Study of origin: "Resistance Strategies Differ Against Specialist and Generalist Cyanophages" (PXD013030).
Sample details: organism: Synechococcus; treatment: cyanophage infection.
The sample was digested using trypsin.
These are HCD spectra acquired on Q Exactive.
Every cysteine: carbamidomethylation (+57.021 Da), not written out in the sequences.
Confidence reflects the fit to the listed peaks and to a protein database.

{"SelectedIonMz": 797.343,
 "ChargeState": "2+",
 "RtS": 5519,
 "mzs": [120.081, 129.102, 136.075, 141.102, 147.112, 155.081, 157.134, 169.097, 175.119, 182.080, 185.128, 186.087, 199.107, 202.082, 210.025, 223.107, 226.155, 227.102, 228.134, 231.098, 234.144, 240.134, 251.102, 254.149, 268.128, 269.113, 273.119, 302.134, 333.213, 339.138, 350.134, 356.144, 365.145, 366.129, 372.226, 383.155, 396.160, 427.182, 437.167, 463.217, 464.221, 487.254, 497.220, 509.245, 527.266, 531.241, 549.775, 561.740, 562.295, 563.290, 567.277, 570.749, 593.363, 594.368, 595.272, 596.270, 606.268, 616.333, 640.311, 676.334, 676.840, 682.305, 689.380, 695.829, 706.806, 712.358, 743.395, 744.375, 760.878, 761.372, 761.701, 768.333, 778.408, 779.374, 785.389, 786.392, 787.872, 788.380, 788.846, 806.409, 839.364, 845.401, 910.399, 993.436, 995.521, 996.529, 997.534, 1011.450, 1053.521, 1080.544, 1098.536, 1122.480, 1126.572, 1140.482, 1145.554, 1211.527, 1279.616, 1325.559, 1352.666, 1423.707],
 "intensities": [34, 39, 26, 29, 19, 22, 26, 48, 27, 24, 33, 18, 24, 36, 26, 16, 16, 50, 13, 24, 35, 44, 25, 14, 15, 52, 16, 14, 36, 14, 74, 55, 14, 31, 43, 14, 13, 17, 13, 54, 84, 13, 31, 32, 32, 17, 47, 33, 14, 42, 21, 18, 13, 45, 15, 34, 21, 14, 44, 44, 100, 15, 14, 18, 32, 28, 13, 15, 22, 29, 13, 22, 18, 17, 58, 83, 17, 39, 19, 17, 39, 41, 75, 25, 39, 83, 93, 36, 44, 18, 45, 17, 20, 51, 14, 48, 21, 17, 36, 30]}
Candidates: {"SNHGLSGDAATEANSY": "99%"}
PTMs: none
Chemical formula: C64H96N20O28
Calculated monoisotopic mass: 1592.6703 Da
Share of listed intensity explained: 26%
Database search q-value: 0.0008
Measured neutral mass: 1592.671 Da
Labelled peaks: 182.080: y_1; 269.113: y_2; 383.155: y_3; 202.082: b_2; 339.138: b_3; 396.160: b_4; 509.245: b_5; 596.270: b_6; 768.333: b_8; 839.364: b_9; 910.399: b_10; 1011.450: b_11; 1140.482: b_12; 570.749: b_12^2; 1211.527: b_13; 606.268: b_13^2; 1325.559: b_14; 706.806: b_15^2; 251.102: y_2-H2O; 365.145: y_3-H2O; 366.129: y_3-NH3; 437.167: y_4-NH3; 993.436: b_11-H2O; 497.220: b_11-H2O^2; 1122.480: b_12-H2O; 561.740: b_12-H2O^2; 273.119: int(ANS); 302.134: int(ATE); 136.075: immonium Y